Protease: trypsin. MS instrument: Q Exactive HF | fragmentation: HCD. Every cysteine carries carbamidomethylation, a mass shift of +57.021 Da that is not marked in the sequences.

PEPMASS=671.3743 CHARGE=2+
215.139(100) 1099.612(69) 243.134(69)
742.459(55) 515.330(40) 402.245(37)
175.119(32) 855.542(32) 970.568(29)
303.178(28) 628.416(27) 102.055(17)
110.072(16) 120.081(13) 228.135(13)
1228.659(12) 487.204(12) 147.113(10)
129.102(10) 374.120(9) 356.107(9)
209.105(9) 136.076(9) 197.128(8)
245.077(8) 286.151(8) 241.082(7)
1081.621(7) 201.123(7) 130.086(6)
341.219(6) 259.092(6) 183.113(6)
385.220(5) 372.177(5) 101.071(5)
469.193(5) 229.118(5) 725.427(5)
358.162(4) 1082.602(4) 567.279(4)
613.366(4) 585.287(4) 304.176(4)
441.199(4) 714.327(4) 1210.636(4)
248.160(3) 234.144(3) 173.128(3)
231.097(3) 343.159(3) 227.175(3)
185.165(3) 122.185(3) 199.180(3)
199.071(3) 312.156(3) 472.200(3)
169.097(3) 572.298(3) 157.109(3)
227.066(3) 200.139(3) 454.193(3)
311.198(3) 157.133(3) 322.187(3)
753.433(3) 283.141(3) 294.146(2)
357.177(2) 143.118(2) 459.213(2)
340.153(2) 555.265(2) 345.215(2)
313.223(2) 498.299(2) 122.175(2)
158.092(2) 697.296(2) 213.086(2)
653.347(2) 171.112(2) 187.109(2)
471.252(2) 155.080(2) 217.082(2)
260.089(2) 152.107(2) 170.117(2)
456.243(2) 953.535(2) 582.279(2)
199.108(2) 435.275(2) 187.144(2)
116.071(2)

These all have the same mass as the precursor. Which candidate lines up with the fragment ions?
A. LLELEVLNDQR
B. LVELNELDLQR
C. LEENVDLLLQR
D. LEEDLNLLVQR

LEEDLNLLVQR, option D.

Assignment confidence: 99%
Peak annotations: 101.071 = imm(Q) | 102.055 = imm(E) | 157.109 = y1-H2O | 158.092 = y1-NH3 | 175.119 = y1 | 199.180 = int(LL-CO) | 200.139 = int(LN-CO) | 201.123 = int(DL-CO) | 215.139 = a2 | 217.082 = int(ED-CO) | 227.066 = int(ED-H2O) | 227.175 = int(LL) | 228.135 = int(LN) | 229.118 = int(DL) | 231.097 = int(EE-CO) | 241.082 = int(EE-H2O) | 243.134 = b2 | 245.077 = int(ED) | 259.092 = int(EE) | 286.151 = y2-NH3 | 303.178 = y2 | 340.153 = int(EDL-H2O) | 341.219 = int(LNL) | 343.159 = int(DLN) | 356.107 = int(EED-H2O) | 358.162 = int(EDL) | 372.177 = b3 | 374.120 = int(EED) | 385.220 = y3-NH3 | 402.245 = y3 | 456.243 = int(DLNL) | 459.213 = a4 | 469.193 = b4-H2O | 487.204 = b4 | 498.299 = y4-NH3 | 515.330 = y4 | 582.279 = b5-H2O | 628.416 = y5 | 714.327 = b6 | 725.427 = y6-NH3 | 742.459 = y6 | 855.542 = y7 | 953.535 = y8-NH3 | 970.568 = y8 | 1099.612 = y9 | 1210.636 = y10-H2O | 1228.659 = y10